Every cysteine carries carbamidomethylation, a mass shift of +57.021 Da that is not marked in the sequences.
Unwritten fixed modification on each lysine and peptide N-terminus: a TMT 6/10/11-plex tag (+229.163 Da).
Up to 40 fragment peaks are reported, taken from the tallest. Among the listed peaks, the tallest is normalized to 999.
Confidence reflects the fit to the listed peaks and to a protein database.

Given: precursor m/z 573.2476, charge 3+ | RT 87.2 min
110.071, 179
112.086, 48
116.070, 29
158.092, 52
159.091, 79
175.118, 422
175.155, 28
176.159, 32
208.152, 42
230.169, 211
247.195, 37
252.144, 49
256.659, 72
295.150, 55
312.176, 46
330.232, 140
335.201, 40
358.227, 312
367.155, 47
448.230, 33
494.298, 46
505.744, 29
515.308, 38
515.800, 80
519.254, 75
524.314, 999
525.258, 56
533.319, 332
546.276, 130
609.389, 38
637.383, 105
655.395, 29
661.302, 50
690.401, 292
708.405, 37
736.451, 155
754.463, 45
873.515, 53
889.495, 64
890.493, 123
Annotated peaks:
y1+ +R 175.118
y4+ +GWQ 546.276
y5+ +D 661.302
y1-NH3+ 158.092
b3-H3PO4++ 256.659
imm. R-NH3 112.086
imm. W 159.091
intact tag 230.169
Sequences that fit:
  RGS[Phospho]ANM[Oxidation]DDGWQR: strong
Elemental formula: C63[13C]4H106N22[15N]O26PS | Calculated monoisotopic mass: 1716.7242 Da | Precursor mass error: -1.9 ppm | Bonds covered: 3 of 11 | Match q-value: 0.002 | Observed mass: 1716.721 Da | Order not fixed by the main ion series: R1-D7, G9-Q11

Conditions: Sample: Chlamydomonas reinhardtii. The sample: method: TMT 6-plex, Q Exactive Plus. The protein sample was treated with trypsin for digestion. The fragmentation method was HCD.